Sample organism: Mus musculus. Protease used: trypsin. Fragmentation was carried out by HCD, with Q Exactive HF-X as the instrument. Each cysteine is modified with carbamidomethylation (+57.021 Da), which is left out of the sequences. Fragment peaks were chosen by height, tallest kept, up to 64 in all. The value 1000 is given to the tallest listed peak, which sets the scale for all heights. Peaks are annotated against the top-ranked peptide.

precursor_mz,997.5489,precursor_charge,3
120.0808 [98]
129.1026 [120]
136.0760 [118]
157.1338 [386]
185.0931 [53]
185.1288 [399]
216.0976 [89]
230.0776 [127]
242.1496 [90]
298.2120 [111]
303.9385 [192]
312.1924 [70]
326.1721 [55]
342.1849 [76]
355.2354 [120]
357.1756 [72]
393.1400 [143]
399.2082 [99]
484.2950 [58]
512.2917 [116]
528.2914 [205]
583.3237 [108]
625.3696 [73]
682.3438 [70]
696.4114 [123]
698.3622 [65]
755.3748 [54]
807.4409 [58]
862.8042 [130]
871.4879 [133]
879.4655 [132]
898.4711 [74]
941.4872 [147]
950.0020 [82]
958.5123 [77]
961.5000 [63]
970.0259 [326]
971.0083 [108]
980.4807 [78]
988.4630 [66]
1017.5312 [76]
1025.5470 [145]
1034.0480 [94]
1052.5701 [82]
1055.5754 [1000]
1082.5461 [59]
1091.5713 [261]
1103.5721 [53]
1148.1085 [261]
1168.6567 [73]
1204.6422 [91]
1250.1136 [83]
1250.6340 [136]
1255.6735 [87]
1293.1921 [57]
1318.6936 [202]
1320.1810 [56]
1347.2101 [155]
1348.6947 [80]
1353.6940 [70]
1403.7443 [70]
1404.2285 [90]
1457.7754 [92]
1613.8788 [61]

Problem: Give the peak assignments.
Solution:
m/z 871.4879: y7
m/z 958.5123: y8 +S
m/z 1055.5754: y9 +P
m/z 528.2914: y9^2
m/z 1168.6567: y10 +L
m/z 1255.6735: y11 +S
m/z 1457.7754: y13 +TT
m/z 1613.8788: y15 +GV
m/z 807.4409: y15^2
m/z 970.0259: y18^2 +PLD
m/z 1034.0480: y19^2 +Q
m/z 1091.5713: y20^2 +D
m/z 1148.1085: y21^2 +L
m/z 1204.6422: y22^2 +L
m/z 1318.6936: y24^2 +PM
m/z 1347.2101: y25^2 +G
m/z 898.4711: y25^3
m/z 1403.7443: y26^2 +L
m/z 185.1288: b2 +AI
m/z 298.2120: b3 +L
m/z 355.2354: b4 +G
m/z 583.3237: b6 +PM
m/z 696.4114: b7 +L
m/z 1052.5701: b10 +LDQ
m/z 129.1026: y1-H2O
m/z 941.4872: y8-NH3
m/z 961.5000: y18-NH3^2
m/z 1025.5470: y19-NH3^2
m/z 1082.5461: y20-H2O^2
m/z 157.1338: a2
m/z 185.0931: int PS
m/z 242.1496: int QL
m/z 326.1721: int PLD
m/z 342.1849: int PML
m/z 357.1756: int LDQ
m/z 399.2082: int LGPM

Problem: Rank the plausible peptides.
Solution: AILGPMLLDQPLDGVTTSLPSPEQLKEK
Chance of being right: 90%
Not ruled out: none